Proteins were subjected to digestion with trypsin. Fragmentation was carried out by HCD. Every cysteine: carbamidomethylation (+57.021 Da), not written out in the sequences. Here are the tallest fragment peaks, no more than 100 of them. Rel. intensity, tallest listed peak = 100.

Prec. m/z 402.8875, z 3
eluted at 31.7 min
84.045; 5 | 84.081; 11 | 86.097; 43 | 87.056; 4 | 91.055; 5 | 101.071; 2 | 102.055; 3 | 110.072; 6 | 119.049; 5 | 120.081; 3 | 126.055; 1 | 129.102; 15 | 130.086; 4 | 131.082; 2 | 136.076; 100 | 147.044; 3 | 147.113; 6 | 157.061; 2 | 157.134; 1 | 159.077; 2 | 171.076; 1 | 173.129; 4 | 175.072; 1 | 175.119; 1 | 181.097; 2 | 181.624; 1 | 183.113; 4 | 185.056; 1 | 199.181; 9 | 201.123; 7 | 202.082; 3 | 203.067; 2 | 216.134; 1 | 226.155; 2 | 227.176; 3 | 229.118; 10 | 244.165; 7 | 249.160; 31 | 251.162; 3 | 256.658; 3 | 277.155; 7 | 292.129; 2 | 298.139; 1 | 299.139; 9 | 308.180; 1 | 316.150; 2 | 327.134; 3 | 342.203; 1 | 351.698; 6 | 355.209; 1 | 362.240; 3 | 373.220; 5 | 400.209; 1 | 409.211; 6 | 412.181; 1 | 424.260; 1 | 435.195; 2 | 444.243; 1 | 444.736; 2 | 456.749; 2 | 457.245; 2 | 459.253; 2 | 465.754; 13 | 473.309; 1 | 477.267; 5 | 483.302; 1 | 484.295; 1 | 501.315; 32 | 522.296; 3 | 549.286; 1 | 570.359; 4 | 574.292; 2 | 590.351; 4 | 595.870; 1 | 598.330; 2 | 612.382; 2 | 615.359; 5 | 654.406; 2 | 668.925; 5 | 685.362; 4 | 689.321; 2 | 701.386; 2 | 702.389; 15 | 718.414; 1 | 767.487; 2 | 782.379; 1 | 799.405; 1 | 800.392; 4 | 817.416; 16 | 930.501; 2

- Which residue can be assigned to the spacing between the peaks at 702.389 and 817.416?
  gap=115.027; residue=aspartate (D); residue mass=115.027

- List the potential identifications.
  YLLDSNPTRK
Certainty: secure, 99%

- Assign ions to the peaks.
  imm. K-NH3 = 84.081, imm. L/I = 86.097, imm. N = 87.056, y1-H2O = 129.102, y1-NH3 = 130.086, imm. Y = 136.076, y1 = 147.113, int DS-CO = 175.072, int DS-H2O = 185.056, int LL-CO = 199.181, int LD-CO = 201.123, int SN = 202.082, int DS = 203.067, int LL = 227.176, int LD = 229.118, a2 = 249.160, y4^2 = 251.162, b2 = 277.155, int LDS-H2O = 298.139, y5^2 = 308.180, int LDS = 316.150, int LLD = 342.203, y6^2 = 351.698, int PTR = 355.209, a3 = 362.240, y7-H2O^2 = 400.209, y7^2 = 409.211, y8-H2O^2 = 456.749, y8-NH3^2 = 457.245, y8^2 = 465.754, y4-H2O = 483.302, y4 = 501.315, y9^2 = 522.296, b5-H2O = 574.292, y5-NH3 = 598.330, y5 = 615.359, y6-NH3 = 685.362, b6-NH3 = 689.321, y6 = 702.389, y7-H2O = 799.405, y7-NH3 = 800.392, y7 = 817.416, y8 = 930.501